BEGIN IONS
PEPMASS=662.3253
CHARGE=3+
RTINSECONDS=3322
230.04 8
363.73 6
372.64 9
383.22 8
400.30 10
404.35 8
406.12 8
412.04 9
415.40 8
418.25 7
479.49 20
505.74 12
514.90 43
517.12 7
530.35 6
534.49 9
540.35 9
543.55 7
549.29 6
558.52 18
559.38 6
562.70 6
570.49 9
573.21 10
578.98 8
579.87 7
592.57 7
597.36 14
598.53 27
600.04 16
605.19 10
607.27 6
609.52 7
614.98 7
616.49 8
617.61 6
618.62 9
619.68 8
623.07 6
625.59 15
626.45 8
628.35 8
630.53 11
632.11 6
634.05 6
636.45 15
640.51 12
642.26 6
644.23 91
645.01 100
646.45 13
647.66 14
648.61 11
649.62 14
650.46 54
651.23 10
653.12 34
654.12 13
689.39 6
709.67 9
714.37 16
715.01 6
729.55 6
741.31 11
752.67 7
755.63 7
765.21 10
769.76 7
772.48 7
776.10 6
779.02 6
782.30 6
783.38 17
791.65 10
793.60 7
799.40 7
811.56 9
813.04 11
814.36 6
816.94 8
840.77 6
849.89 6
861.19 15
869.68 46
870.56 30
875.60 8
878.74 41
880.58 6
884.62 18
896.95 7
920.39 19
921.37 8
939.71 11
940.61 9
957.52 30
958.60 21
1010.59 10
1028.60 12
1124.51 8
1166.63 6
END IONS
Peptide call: TQSLGALTGQASSDTYWAK (confident)
Mods: none | Formula: C86H133N23O31 | Monoisotopic mass: 1983.9538 Da | Precursor mass error: +0.1 ppm | Explained intensity: 32% | Source protein: Protein-export membrane protein SecG (SAMN02745229_00294, A0A1M5QFD8) | Species: Butyrivibrio fibrisolvens | Precursor neutral mass: 1983.954 Da | Order not shown by the fragments: T1-Q2, S3-A6, L7-T8, Q10-A11, D14-Y16
Interpreted peaks:
* 230.04 = b2
* 404.35 = y3
* 415.40 = b9^2
* 479.49 = b10^2 or y8^2
* 514.90 = y9^2 or b11^2
* 540.35 = b6-H2O
* 558.52 = b12^2 or b6
* 578.98 = y10^2
* 607.27 = y11^2
* 650.46 = b14-H2O^2 or y5-H2O
* 714.37 = y13^2
* 772.48 = b8
* 783.38 = y6
* 791.65 = b16^2
* 869.68 = y17-H2O^2
* 878.74 = y17^2
* 884.62 = b17^2
* 920.39 = b18^2
* 957.52 = y8
* 958.60 = y8 M+1
* 1010.59 = b11-H2O or y9-H2O
* 1028.60 = b11 or y9

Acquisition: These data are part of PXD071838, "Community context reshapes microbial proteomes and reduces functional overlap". Protease: trypsin. Acquired with CID fragmentation. Fragment tolerance: 0.5 m/z.